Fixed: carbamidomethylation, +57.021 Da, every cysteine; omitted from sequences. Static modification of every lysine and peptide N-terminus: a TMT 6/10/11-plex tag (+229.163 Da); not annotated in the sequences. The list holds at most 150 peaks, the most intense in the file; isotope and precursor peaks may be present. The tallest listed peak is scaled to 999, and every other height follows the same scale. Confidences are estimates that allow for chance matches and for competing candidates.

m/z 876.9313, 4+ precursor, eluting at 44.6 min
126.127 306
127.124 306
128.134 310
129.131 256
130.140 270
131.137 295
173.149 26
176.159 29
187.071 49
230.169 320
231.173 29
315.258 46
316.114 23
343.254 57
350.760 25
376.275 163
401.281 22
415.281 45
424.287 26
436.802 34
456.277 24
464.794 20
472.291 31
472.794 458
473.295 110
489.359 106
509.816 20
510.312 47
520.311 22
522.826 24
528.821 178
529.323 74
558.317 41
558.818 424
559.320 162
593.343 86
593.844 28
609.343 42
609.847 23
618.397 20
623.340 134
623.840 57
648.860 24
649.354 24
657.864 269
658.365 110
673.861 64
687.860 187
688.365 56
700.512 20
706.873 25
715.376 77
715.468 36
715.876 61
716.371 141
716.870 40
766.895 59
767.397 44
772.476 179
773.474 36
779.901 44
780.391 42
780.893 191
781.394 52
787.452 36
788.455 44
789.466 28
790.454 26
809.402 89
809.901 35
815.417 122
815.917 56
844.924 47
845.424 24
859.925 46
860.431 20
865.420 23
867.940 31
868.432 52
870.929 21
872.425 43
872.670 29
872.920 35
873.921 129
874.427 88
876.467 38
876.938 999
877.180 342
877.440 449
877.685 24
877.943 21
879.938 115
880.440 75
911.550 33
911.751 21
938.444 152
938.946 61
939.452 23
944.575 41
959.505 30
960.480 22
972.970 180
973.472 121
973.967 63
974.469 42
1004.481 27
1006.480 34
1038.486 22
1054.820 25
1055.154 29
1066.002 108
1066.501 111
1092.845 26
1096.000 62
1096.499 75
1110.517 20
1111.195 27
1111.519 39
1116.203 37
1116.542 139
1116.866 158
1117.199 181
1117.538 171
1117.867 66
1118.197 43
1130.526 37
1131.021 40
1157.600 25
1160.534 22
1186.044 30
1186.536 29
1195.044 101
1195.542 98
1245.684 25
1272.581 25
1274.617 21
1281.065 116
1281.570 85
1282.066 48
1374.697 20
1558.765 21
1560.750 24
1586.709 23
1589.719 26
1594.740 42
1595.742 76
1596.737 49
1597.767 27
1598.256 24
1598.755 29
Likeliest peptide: IKEDGDEEGEGEEAEDEEQRGPELK (prob. 0.99)
PTMs: only the fixed ones; Share of listed intensity explained: 66%; Backbone bonds with an ion: 22 of 24; Organism: Mus musculus
Marked peaks: b4++ 472.79; b6++ 558.82; whole tag 230.17; tag reporter 128.13; tag reporter 126.13; tag reporter 127.12; tag reporter 131.14; tag reporter 130.14; y9++ 657.86; tag reporter 129.13; b10++ 780.89; b8++ 687.86; y15++ 972.97; y5 772.48; y7++ 528.82; y1 376.28; b6++ isotope 559.32; b13++ 938.44; b9++ 716.37; b7++ 623.34; b12++ 873.92; y12++ 815.42; y15++ isotope 973.47; y21++ 1281.07; y13++ 879.94; y17++ isotope 1066.50; y9++ isotope 658.37; b4++ isotope 473.30; y17++ 1066.00; y2 489.36; y19++ 1195.04; y19++ isotope 1195.54; b11++ 809.40; b12++ isotope 874.43; y8++ 593.34; y21++ isotope 1281.57; y10++ 715.38; b16++ isotope 1096.50; y13++ isotope 880.44; y7++ isotope 529.32; y15++ 2nd isotope 973.97; b16++ 1096.00; y10++ isotope 715.88; b13++ isotope 938.95; b7++ isotope 623.84; b1 343.25; b8++ isotope 688.37; y12++ isotope 815.92; b10++ isotope 781.39; EG internal 187.07; y21++ 2nd isotope 1282.07; a1 315.26; b3++ 415.28; y11++ 779.90; prec-H2O++++ 872.43; y15++ 3rd isotope 974.47; b4 944.58; b9++ isotope 716.87; y18++ isotope 1131.02; y18++ 1130.53; y5 isotope 773.47; b11++ isotope 809.90; prec-NH3++++ isotope 872.92; y6-NH3 911.55; y19-H2O++ 1186.04; prec-NH3++++ 872.67; whole tag isotope 231.17; y19-H2O++ isotope 1186.54; y24+++ isotope 1055.15; y8++ isotope 593.84; b2++ 350.76; y24+++ 1054.82; y6-NH3++ 456.28; y9-NH3++ 649.35; y9-H2O++ 648.86; b13++ 2nd isotope 939.45; EEG internal 316.11; b15++ 1038.49; y7-NH3++ 520.31; b20+++ 911.75; y13-H2O++ 870.93; b2 700.51; y3 618.40; y6++ 464.79

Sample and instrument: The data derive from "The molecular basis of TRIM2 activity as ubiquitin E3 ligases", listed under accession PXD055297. Species listed for the study: Homo sapiens and Mus musculus. Sample conditions: method: TMT isobaric labelling, high pH reversed-phase fractionation, nanoLC-MS/MS DDA; fraction: fraction 7. Digested with trypsin. Fragmentation = HCD.